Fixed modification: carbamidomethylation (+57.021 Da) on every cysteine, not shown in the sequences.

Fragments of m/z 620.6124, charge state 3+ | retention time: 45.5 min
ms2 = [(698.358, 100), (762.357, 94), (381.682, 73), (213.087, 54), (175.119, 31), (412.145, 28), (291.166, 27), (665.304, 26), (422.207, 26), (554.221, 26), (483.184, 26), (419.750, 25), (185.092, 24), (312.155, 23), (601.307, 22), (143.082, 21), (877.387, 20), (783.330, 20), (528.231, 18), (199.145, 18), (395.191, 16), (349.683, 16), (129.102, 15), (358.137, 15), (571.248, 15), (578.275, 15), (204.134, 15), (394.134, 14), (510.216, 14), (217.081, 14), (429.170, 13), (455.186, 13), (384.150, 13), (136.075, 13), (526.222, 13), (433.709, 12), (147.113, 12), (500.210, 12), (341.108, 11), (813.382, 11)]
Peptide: AAGNDAAPDVTDPSQM[Oxidation]QR (prob. 0.99)
Modified residues: oxidation on M16
Elemental formula: C73H118N24O31S
Theoretical neutral mass: 1858.8116 Da
Precursor error: +2.0 ppm
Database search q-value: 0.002
From protein: Mitochondrial import receptor subunit TOM20 homolog (tomm-20, Q19766)
Protein's organism: Caenorhabditis elegans
Interpreted peaks:
y1+ +R 175.119
y4+ +QM[Oxidation]Q 578.275
y5+ +S 665.304
y6+ +P 762.357
y6++ 381.682
y7+ +D 877.387
b2+ +AA 143.082
b5+ +GND 429.170
b6+ +A 500.210
b7+ +A 571.248
b9+ +PD 783.330
y5-CH4SO+ 601.307
y6-CH4SO+ 698.358
y6-CH4SO++ 349.683
y7-CH4SO+ 813.382
b5-NH3+ 412.145
b6-NH3+ 483.184
b7-NH3+ 554.221
internal-PS 185.092
internal-PD 213.087
internal-TD 217.081
internal-PDV 312.155
internal-AGND 358.137
internal-PDVTD 528.231

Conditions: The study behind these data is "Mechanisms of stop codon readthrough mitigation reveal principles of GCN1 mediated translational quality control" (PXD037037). Species in the dataset: Caenorhabditis elegans and Homo sapiens. The digest was prepared with trypsin. Instrument and fragmentation method: Q Exactive HF, HCD.